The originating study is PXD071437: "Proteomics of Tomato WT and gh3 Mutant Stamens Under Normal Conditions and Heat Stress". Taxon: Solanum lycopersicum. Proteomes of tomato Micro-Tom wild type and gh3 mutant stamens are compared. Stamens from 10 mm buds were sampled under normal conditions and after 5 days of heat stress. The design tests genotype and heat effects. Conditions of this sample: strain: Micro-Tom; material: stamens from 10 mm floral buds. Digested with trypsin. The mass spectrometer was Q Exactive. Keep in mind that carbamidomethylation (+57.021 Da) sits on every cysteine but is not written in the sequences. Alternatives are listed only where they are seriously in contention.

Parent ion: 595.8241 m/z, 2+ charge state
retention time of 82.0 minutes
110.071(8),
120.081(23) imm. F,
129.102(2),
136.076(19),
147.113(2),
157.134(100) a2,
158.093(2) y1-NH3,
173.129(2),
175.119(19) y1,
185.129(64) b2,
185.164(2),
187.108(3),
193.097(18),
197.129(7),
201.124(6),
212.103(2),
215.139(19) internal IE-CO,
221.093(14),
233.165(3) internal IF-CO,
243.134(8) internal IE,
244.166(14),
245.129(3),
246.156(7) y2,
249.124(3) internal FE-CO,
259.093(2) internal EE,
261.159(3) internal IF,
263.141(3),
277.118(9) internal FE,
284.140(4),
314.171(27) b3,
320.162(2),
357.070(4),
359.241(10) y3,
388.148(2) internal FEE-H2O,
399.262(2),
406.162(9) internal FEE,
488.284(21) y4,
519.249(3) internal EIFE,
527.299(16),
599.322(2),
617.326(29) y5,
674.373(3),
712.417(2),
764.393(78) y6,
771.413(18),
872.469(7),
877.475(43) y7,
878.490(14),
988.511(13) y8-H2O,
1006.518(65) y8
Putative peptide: AIEIFEEIAR - almost certain, 99%
Chemical formula: C54H87N13O17 | Share of listed intensity explained: 76% | Cleavages seen: 8 of 9 | Organism: Solanum lycopersicum | Observed mass: 1189.634 Da | Stretches of unproven order: A1-I2